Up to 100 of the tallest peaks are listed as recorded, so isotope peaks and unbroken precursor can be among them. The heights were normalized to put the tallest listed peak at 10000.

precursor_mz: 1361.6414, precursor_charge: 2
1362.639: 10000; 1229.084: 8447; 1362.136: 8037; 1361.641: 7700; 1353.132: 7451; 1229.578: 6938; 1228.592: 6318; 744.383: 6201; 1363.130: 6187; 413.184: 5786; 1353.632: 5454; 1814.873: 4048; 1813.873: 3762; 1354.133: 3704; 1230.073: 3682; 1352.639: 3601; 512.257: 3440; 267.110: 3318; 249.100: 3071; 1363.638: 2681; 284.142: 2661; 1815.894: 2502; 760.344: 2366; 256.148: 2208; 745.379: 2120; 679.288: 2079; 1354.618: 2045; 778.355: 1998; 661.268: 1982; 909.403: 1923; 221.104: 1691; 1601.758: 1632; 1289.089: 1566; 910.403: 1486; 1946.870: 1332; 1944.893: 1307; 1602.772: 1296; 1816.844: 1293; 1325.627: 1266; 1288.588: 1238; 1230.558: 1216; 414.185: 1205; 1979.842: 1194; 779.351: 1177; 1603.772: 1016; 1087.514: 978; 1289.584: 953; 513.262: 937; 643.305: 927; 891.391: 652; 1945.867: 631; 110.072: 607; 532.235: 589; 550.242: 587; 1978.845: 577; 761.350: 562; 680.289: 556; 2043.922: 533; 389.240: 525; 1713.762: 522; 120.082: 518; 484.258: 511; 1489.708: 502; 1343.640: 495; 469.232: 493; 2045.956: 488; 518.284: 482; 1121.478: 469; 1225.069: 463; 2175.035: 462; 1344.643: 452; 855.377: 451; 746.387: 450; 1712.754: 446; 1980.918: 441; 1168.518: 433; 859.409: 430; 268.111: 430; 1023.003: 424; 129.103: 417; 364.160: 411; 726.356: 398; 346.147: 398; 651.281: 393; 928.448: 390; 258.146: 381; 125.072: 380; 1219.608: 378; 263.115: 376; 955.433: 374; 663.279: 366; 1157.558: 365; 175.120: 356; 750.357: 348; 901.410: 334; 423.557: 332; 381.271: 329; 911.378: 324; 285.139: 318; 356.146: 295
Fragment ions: 1362.639 is precursor++ iso2; 1229.084 is y19++ iso1; 1362.136 is precursor++ iso1; 1361.641 is precursor++; 1353.132 is precursor-NH3++; 1229.578 is y19++ iso2; 1228.592 is y19++; 744.383 is y6; 1363.130 is precursor++ iso3; 413.184 is internal PWE; 1353.632 is precursor-NH3++ iso1; 1814.873 is y14 iso1; 1813.873 is y14; 1354.133 is precursor-NH3++ iso2; 1230.073 is y19++ iso3; 1352.639 is precursor-H2O++; 267.110 is b2; 249.100 is b2-H2O; 284.142 is internal PW; 760.344 is b6-H2O; 256.148 is internal PW-CO; 679.288 is b5; 778.355 is b6; 661.268 is b5-H2O; 909.403 is b7; 1601.758 is y12; 1289.089 is b20++ iso1; 910.403 is b7 iso1; 1944.893 is y15; 1602.772 is y12 iso1; 1325.627 is y10; 1288.588 is b20++; 414.185 is internal PWE iso1; 1979.842 is b15 iso1; 1603.772 is y12 iso2; 1289.584 is b20++ iso2; 891.391 is b7-H2O; 110.072 is immonium H; 532.235 is b4-H2O; 550.242 is b4; 1978.845 is b15; 761.350 is b6-H2O iso1; 680.289 is b5 iso1; 389.240 is y3; 120.082 is immonium F; 469.232 is internal PEEI; 518.284 is y4; 1121.478 is b9; 859.409 is y7; 268.111 is b2 iso1; 129.103 is y1-H2O; 364.160 is b3; 726.356 is y6-H2O; 346.147 is b3-H2O; 258.146 is y2-H2O; 750.357 is a6; 356.146 is internal PEE
Top hit: EHPWEVMPDLYFYRDPEEIEK, probability 99%
Molecular formula: C126H176N28O38S; Precursor mass error: +9.6 ppm; Cleavages seen: 13 of 20; Order taken from the database: E1-H2, P8-D9, L10-Y11, F12-R14, P16-E17, I19-E20

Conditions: The biological material was derived from Homo sapiens. The sample: method: Q Exactive, LC-MS/MS. Protein digestion was performed with trypsin. Precursor fragmentation: HCD.